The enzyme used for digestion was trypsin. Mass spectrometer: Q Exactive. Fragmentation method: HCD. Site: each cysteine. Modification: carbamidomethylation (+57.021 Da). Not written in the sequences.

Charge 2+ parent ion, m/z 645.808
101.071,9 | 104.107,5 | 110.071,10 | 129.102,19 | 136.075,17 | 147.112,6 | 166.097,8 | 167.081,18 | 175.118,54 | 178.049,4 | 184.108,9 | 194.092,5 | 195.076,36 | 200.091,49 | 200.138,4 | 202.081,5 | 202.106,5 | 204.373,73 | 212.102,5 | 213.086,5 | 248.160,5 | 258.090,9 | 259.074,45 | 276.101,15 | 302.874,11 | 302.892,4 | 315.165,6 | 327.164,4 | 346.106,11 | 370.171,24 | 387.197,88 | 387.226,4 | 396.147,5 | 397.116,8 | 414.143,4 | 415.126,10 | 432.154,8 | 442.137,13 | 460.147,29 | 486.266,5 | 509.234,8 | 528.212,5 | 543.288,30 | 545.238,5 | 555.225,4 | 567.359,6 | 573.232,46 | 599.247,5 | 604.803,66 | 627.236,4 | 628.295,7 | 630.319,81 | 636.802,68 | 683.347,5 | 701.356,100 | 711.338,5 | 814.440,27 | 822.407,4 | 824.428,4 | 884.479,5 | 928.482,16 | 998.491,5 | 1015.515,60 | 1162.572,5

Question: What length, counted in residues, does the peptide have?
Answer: Number of residues: 12.

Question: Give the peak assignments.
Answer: 701.36 y7, 387.20 y3, 630.32 y6, 636.80 precursor-H2O++, 1015.52 y10, 175.12 y1, 573.23 b5-NH3, 259.07 b2-NH3, 543.29 y5, 460.15 b4-NH3, 814.44 y8, 370.17 y3-NH3, 928.48 y9, 276.10 b2, 346.11 b3-NH3, 258.09 b2-H2O, 101.07 a1, 315.17 internal SNL, 202.08 internal SN, 998.49 y10-NH3, 486.27 y4, 212.10 b2-CH4SO, 213.09 internal PD, 683.35 y7-H2O

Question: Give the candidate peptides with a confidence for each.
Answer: QM[Oxidation]SNLASGVPDR (confidence 99%)

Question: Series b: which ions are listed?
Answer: b2.